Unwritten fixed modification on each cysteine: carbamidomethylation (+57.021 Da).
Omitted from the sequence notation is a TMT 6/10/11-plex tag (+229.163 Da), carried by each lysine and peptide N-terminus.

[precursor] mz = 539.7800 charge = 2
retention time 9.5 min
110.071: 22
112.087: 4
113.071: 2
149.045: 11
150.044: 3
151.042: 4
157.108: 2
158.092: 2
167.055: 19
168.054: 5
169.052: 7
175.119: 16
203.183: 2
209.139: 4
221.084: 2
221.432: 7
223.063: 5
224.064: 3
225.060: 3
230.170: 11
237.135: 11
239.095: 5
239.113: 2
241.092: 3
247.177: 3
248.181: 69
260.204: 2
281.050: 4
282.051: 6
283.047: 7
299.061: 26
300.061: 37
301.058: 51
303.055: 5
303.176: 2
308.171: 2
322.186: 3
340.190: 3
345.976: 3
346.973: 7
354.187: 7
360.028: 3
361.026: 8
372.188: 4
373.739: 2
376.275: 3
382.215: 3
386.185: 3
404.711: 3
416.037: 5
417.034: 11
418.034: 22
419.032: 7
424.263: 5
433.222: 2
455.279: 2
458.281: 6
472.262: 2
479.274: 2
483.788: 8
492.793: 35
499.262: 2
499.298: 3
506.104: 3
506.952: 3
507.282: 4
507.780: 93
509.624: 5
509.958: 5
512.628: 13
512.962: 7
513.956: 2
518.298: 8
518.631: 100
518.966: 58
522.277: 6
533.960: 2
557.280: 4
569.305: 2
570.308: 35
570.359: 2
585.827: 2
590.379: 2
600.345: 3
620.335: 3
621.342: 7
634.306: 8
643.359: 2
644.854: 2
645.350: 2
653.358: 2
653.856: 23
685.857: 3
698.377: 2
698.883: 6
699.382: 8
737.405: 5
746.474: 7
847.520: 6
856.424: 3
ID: LDGQNM(+15.99)R
Probability correct: 0.90
Bond coverage: 3 of 6
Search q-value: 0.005
Neutral mass: 1077.545 Da
Residues the ladder does not order: L1-D2, G3-Q4, N5-M6
Marked peaks: 112.087 [Imm-R-NH3]; 157.108 [y1-H2O]; 158.092 [y1-NH3]; 175.119 [y1]; 230.170 [whole tag]; 458.281 [b2]; 507.780 [precursor-CH4SO^2]; 557.280 [y5-CH4SO]; 643.359 [b4]

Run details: organism=Oceanidesulfovibrio marinus. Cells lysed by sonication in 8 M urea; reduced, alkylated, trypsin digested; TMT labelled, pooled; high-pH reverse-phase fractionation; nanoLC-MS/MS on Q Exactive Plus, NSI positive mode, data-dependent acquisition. Sample conditions: run type: fraction series; strain: CS1; material: cells. The digesting enzyme was trypsin. Acquired on Q Exactive Plus with HCD.